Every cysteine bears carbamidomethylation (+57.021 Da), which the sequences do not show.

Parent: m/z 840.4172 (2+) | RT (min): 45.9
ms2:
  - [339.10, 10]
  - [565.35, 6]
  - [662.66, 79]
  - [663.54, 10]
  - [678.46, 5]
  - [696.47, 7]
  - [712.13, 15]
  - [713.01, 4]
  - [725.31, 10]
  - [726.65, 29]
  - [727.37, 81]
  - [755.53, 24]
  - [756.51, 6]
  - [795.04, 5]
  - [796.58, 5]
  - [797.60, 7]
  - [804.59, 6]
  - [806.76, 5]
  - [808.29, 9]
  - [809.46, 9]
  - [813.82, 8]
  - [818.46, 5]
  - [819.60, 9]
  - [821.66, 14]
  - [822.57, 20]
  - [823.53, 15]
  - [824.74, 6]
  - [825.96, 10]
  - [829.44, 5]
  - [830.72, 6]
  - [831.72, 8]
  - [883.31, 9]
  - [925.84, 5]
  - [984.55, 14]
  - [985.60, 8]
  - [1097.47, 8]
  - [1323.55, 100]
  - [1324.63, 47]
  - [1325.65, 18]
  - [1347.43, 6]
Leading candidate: GLSVPELTQQM[+15.9949]FDAK
Estimated probability: 0.99
Modifications: oxidation on M11 | Theoretical neutral mass: 1678.8236 Da | Precursor mass error: -2.2 ppm | Intensity explained: 54% | Source protein: Tubulin beta chain (TB927.1.2330, Q4GYY6) | Residues: 283-297 | Precursor neutral mass: 1678.820 Da
What each peak is: {"y_7": 883.31, "y_8": 984.55, "y_9": 1097.47, "y_11": 1323.55, "y_11^2": 662.66, "y_12^2": 712.13, "b_7": 696.47, "b_8": 797.60, "b_12": 1347.43, "b_4-18": 339.10, "b_6-18": 565.35, "b_7-18": 678.46, "y_6 or y_13^2": 755.53, "p-18^2": 831.72, "y_8 13C": 985.60, "y_11 13C": 1324.63}

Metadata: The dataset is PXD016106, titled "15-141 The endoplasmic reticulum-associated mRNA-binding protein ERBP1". The origin of the sample is Trypanosoma brucei. For digestion, trypsin was used. Note that the data were acquired on LTQ Orbitrap with CID fragmentation. The fragment scans are low resolution (about ±0.5 m/z).